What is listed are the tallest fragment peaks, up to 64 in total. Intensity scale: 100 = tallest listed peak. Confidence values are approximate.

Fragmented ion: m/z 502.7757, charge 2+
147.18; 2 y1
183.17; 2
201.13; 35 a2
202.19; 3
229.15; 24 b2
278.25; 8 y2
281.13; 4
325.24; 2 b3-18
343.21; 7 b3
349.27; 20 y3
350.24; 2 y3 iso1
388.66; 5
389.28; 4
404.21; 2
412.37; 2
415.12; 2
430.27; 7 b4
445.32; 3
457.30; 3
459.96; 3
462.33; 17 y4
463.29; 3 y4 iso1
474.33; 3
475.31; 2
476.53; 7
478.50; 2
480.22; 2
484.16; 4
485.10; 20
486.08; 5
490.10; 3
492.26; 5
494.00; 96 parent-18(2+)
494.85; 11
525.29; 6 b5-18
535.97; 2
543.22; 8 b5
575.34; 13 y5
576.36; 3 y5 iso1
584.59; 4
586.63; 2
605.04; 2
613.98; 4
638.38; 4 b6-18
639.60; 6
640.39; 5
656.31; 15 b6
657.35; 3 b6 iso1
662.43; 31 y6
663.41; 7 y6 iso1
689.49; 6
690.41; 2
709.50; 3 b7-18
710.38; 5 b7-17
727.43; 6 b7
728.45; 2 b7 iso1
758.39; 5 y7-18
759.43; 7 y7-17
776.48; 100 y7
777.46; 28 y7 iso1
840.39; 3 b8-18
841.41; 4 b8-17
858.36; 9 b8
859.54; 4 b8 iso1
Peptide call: DLNSLLAMK
Match confidence: 0.99
Chemical formula: C43H77N11O14S | Theoretical neutral mass: 1003.5372 Da | Mass error: -0.4 ppm | Matched intensity: 79% | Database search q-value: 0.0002 | Precursor neutral mass: 1003.537 Da | Order not fixed by the main ion series: D1-L2

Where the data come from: This one is from Magallana gigas. Sample conditions: material: gill mitochondria; extract: phosphoprotein-enriched mitochondrial proteins. The peptides result from digestion with trypsin. The fragment scans are low resolution (about ±0.5 m/z).